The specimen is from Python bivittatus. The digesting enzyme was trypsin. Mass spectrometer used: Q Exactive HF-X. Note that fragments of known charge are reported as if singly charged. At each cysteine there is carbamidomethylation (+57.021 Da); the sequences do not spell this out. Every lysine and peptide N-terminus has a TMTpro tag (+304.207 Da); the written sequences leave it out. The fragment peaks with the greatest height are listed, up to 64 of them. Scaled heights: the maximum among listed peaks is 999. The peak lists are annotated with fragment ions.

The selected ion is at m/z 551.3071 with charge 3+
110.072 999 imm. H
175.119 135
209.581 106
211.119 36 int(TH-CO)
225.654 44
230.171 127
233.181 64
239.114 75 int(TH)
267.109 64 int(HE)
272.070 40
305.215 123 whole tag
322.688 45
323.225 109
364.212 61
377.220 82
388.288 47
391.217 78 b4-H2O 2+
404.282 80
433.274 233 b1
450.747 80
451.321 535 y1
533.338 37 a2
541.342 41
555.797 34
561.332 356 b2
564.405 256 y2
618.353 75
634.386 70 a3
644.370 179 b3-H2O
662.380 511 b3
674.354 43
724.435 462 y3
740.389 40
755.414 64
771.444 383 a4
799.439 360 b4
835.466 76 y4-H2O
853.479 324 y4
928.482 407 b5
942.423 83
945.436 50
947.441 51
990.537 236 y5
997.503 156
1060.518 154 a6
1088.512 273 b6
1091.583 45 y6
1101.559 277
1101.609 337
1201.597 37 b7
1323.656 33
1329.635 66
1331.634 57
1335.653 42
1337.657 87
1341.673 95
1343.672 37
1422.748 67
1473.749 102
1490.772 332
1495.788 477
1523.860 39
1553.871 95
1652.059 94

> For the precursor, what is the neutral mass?
1650.899 Da, calculated as (m/z − 1.00728) × 3.

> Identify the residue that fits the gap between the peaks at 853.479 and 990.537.
The two peaks differ by 137.058; this matches histidine (H), residue mass 137.059.

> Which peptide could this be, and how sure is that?
1) QQTHECLK (0.99)

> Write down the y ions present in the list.
y1, y2, y3, y4, y5 and y6.

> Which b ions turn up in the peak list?
b1, b2, b3, b4, b5, b6 and b7.

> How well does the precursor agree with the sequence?
Error -0.8 ppm vs. calculated m/z 551.3076.